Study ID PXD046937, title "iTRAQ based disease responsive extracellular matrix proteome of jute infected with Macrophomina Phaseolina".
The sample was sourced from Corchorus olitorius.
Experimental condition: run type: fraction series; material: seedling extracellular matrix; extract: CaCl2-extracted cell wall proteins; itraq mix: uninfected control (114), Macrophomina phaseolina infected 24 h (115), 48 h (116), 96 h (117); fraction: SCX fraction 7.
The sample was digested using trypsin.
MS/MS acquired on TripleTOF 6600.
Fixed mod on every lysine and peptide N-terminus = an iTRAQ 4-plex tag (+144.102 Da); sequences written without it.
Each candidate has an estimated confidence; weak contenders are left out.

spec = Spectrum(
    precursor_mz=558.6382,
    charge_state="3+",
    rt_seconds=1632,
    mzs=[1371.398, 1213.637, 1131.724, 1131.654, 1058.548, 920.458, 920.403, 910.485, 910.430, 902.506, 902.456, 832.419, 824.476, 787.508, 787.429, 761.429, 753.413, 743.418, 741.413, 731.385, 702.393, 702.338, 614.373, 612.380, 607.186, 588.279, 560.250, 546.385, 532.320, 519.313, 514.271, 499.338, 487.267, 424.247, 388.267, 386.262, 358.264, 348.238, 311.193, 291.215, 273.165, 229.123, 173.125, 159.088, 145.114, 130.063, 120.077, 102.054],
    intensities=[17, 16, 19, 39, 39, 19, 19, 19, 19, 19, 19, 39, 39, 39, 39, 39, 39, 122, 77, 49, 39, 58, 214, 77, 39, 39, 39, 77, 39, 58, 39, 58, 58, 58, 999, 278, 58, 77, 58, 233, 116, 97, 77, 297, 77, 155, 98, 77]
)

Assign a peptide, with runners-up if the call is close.
1. QILDEWELDPK (very strong, 99%)

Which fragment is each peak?
388.267: y2, 386.262: b2, 291.215: y1, 614.373: b4, 743.418: b5, 273.165: b1, 229.123: int LD, 102.054: immonium E, 358.264: a2, 499.338: b3, 588.279: y8++, 1058.548: b7